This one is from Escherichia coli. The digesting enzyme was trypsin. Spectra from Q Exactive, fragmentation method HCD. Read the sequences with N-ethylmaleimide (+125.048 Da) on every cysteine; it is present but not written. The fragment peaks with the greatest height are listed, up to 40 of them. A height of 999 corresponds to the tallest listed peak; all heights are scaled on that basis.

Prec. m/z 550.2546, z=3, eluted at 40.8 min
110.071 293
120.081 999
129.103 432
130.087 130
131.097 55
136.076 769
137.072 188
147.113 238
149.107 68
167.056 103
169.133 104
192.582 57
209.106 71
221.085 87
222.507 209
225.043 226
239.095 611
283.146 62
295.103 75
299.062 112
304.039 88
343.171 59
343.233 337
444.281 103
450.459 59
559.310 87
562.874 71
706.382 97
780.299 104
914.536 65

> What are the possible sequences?
FYHQGM[Oxidation]YFDTPVK
Probability: 0.98

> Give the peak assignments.
110.071 -> immonium H, 120.081 -> immonium F, 129.103 -> y_1-H2O, 130.087 -> y_1-NH3, 136.076 -> immonium Y, 147.113 -> y_1, 283.146 -> a_2, 343.233 -> y_3, 444.281 -> y_4, 559.310 -> y_5, 706.382 -> y_6

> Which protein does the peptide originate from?
Glucans biosynthesis protein G (mdoG, P67556), residues 82 to 94.

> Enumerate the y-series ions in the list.
y1, y3, y4, y5 and y6.

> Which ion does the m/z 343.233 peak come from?
m/z 343.233 is identified as y_3, representing the last 3 residues (PVK), charge 1+.

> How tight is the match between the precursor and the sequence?
Calculation gives m/z 550.2537, hence an error of +1.7 ppm.